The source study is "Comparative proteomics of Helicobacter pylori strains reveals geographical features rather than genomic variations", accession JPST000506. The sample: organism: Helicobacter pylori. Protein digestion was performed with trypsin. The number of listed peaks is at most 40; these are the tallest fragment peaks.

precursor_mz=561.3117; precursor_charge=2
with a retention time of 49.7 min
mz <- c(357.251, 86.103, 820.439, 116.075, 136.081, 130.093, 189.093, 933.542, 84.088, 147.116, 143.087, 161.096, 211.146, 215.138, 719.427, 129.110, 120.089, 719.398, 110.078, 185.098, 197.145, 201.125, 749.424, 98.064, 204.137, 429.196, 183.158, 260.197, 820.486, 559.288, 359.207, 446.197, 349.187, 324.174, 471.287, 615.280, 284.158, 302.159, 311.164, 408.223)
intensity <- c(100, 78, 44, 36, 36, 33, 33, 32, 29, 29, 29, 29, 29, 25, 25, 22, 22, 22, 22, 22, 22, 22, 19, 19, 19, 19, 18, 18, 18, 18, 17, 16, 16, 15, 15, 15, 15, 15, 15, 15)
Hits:
1. STITTFNPLK (0.50)
2. STLTTFNPLK (0.50)
I/L variants: identical fragment masses.
Peak annotations (first sequence):
147.116,y(1)
161.096,a(2)
189.093,b(2)
260.197,y(2)
284.158,b(3)-H2O
302.159,b(3)
357.251,y(3)
471.287,y(4)
719.398,y(6)
820.439,y(7)
933.542,y(8)